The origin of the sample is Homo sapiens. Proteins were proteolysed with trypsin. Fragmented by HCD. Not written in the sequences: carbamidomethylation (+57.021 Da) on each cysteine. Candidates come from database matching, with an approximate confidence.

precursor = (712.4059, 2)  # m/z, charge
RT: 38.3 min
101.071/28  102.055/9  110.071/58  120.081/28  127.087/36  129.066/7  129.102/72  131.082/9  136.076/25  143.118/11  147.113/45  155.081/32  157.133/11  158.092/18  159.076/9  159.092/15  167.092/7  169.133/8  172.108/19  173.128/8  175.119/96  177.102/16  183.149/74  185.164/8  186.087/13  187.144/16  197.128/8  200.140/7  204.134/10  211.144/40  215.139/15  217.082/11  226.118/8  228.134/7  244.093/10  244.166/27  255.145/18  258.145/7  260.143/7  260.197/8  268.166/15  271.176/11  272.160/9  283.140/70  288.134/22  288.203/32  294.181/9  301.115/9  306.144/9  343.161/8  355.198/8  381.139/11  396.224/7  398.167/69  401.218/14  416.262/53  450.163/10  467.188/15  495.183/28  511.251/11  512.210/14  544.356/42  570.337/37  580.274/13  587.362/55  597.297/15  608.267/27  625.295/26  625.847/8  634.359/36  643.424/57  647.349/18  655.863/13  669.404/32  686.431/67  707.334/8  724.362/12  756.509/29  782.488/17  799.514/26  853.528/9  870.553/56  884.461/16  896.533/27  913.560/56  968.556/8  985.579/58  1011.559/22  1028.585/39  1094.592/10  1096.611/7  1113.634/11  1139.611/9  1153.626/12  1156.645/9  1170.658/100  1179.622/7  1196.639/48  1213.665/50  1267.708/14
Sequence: LPGQDNLVK[+43.0058]QLR
Probability correct: 0.95
Formula: C61H106N20O19
Calculated monoisotopic mass: 1422.7943 Da
Mass error: +2.1 ppm
Matched intensity: 48%
Species: Homo sapiens
Matched peaks: 101.071 Imm-Q | 158.092 y1-NH3 | 175.119 y1 | 183.149 a2 | 211.144 b2 | 268.166 b3 | 271.176 y2-NH3 | 283.140 PGQ internal | 288.203 y2 | 301.115 GQD internal | 343.161 DNL internal | 396.224 b4 | 398.167 PGQD internal | 416.262 y3 | 511.251 b5 | 512.210 PGQDN internal | 570.337 y4-NH3 | 587.362 y4 | 597.297 a6 | 608.267 b6-NH3 | 625.295 b6 | 647.349 y11-NH3²⁺ | 655.863 y11²⁺ | 669.404 y5-NH3 | 686.431 y5 | 782.488 y6-NH3 | 799.514 y6 | 896.533 y7-NH3 | 913.560 y7 | 1011.559 y8-NH3 | 1028.585 y8 | 1139.611 y9-NH3 | 1156.645 y9 | 1196.639 y10-NH3 | 1213.665 y10